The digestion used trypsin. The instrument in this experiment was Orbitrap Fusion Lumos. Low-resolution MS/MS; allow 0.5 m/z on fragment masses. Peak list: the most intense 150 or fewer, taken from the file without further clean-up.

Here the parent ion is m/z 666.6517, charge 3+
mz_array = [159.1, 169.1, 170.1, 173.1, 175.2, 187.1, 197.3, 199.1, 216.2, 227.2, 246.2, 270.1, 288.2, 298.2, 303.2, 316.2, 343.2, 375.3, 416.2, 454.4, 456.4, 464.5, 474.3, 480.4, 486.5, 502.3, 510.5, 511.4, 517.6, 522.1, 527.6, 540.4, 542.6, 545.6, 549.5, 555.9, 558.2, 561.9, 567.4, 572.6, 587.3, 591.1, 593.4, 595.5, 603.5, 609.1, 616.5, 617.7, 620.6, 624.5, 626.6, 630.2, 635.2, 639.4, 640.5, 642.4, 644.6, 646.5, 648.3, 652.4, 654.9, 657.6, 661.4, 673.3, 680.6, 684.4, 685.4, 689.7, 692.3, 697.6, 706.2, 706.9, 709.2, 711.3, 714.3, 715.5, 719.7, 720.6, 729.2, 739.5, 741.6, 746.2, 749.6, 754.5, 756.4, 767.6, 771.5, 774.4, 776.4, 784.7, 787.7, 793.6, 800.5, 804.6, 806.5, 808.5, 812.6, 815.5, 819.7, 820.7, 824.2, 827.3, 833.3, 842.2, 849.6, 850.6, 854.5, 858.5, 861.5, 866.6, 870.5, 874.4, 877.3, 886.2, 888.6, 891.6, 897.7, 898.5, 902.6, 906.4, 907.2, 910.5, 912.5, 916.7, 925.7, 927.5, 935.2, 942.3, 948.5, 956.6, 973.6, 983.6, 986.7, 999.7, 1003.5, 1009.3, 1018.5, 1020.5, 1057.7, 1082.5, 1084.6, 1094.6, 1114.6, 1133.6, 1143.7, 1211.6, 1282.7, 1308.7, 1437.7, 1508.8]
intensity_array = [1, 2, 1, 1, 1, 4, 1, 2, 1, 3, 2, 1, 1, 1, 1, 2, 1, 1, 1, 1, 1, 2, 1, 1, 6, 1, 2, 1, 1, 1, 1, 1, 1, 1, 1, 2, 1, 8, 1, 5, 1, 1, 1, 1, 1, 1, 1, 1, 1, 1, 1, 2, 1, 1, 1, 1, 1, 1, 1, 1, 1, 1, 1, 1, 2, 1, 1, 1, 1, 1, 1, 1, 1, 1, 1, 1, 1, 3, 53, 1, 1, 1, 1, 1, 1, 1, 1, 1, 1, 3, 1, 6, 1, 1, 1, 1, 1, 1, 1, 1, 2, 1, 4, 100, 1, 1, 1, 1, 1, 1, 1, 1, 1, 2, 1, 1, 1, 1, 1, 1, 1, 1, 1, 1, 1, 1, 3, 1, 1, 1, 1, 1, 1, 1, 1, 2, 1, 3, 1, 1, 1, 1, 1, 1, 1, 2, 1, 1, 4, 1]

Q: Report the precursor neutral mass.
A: 1996.933 Da, obtained as 3 × (m/z − 1.00728).

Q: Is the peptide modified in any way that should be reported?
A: Yes; acetylation on the N-terminus.

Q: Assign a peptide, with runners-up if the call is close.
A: [Acetyl]-SGEPEPTDTDRSPLVEAR
Certainty: 0.99

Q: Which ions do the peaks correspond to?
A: 842.2 -> y15++, 729.2 -> y13++, 561.9 -> y15+++, 793.6 -> y14++, 486.5 -> y13+++, 572.6 -> y10++, 187.1 -> b2, 935.2 -> y17++, 680.6 -> y12++, 630.2 -> y11++, 464.5 -> y8++, 246.2 -> y2

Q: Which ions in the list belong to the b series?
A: b2.